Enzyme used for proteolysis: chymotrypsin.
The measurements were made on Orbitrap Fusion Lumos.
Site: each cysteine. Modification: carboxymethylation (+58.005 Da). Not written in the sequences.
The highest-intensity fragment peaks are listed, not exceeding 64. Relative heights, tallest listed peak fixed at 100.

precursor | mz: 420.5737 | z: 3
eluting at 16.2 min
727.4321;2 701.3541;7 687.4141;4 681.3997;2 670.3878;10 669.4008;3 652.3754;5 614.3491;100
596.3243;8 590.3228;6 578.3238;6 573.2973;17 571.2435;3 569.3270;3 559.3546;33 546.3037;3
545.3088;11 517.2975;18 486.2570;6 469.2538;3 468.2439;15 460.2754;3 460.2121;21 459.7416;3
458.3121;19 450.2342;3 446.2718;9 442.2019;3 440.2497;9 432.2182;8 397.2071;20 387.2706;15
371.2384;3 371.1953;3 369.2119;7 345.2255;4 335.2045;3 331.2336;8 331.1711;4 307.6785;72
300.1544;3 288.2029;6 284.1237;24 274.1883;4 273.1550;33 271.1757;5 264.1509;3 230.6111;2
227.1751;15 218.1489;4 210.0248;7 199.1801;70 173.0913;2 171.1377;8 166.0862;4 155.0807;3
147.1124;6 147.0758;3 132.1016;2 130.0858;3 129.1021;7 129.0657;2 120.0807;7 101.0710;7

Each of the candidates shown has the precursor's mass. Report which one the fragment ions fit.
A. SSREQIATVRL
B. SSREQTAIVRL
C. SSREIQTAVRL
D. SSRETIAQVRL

The peptide is SSREIQTAVRL (C).

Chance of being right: 98%
Fragment matches:
| m/z | ion |
|---|---|
| 132.10 | y1+ |
| 288.20 | y2+ |
| 387.27 | y3+ |
| 458.31 | y4+ |
| 559.35 | y5+ |
| 687.41 | y6+ |
| 331.17 | b3+ |
| 460.21 | b4+ |
| 230.61 | b4++ |
| 573.30 | b5+ |
| 701.35 | b6+ |
| 271.18 | y2-NH3+ |
| 669.40 | y6-H2O+ |
| 670.39 | y6-NH3+ |
| 335.20 | y6-H2O++ |
| 578.32 | y10-NH3++ |
| 442.20 | b4-H2O+ |
| 147.08 | a2+ |
| 432.22 | a4+ |
| 101.07 | Imm-Q |